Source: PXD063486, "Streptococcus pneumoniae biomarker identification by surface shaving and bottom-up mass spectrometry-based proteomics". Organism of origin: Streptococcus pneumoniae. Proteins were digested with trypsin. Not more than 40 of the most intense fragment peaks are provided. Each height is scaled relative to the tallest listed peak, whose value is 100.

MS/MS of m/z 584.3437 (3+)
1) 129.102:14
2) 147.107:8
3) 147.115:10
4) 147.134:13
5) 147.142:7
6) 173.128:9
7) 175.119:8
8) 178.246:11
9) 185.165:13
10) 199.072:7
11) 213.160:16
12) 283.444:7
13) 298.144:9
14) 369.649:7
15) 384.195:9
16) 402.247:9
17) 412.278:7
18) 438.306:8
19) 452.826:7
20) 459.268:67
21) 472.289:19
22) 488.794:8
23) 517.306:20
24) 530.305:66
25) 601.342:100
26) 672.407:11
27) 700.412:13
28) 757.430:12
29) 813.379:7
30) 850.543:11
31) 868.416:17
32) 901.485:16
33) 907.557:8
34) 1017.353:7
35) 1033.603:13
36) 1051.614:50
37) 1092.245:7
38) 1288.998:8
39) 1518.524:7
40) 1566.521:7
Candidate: VLLKPAVEGSGVAAGGAVR - very high
Mods: none; Formula: C77H135N23O23; Precursor mass error: -0.5 ppm; Explained intensity: 66%; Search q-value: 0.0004; Source protein: Small ribosomal subunit protein uS5 (rpsE, P66581); Location: 93-111; Precursor neutral mass: 1750.009 Da; Order not shown by the fragments: V1-L2, L3-E8, G16-V18
Labelled peaks:
1) 129.102:14 ?
2) 147.107:8 ?
3) 147.115:10 ?
4) 147.134:13 ?
5) 147.142:7 ?
6) 173.128:9 ?
7) 175.119:8 y1
8) 178.246:11 ?
9) 185.165:13 a2
10) 199.072:7 ?
11) 213.160:16 b2
12) 283.444:7 ?
13) 298.144:9 ?
14) 369.649:7 ?
15) 384.195:9 ?
16) 402.247:9 y4
17) 412.278:7 ?
18) 438.306:8 ?
19) 452.826:7 ?
20) 459.268:67 y5
21) 472.289:19 ?
22) 488.794:8 b10-H2O^2+
23) 517.306:20 b11-H2O^2+
24) 530.305:66 y6
25) 601.342:100 y7
26) 672.407:11 ?
27) 700.412:13 y8
28) 757.430:12 y9
29) 813.379:7 ?
30) 850.543:11 b8
31) 868.416:17 ?
32) 901.485:16 y11
33) 907.557:8 b9
34) 1017.353:7 ?
35) 1033.603:13 b11-H2O
36) 1051.614:50 b11
37) 1092.245:7 ?
38) 1288.998:8 ?
39) 1518.524:7 ?
40) 1566.521:7 ?